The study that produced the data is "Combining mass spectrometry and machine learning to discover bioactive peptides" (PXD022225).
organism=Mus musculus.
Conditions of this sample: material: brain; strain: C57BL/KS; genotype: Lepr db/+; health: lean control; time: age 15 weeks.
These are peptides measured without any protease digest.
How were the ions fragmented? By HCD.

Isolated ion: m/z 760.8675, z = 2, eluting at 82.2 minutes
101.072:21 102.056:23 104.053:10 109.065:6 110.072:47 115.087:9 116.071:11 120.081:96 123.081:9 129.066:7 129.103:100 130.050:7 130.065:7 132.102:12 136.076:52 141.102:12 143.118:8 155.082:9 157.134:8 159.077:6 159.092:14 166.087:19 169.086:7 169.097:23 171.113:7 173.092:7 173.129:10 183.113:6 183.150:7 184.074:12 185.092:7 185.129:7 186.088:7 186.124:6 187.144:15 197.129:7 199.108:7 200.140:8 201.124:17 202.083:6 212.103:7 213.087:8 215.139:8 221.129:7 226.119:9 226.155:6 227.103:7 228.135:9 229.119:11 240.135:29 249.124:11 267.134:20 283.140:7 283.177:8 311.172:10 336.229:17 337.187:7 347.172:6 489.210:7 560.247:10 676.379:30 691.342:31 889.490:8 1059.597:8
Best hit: AAPAPAAGPGQMSFTF
Match confidence: 0.90
Formula: C69H101N17O20S
Precursor mass error: +4.9 ppm
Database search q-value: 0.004
Protein match: ATP synthase F(1) complex subunit delta, mitochondrial (Atp5f1d, Q9D3D9)
Position in protein: 27-42
Protein's organism: Mus musculus
Observed mass: 1519.720 Da
Order not shown by the fragments: A1-P3, P5-F14
Ions assigned: 120.081 imm(F) | 240.135 b3 | 101.072 imm(Q) | 267.134 y2 | 166.087 y1 | 249.124 y2-H2O | 311.172 b4 | 104.053 imm(M) | 115.087 a2 | 226.119 internal AGP | 283.177 a4 | 337.187 internal APAP | 212.103 internal GPG | 283.140 internal PGQ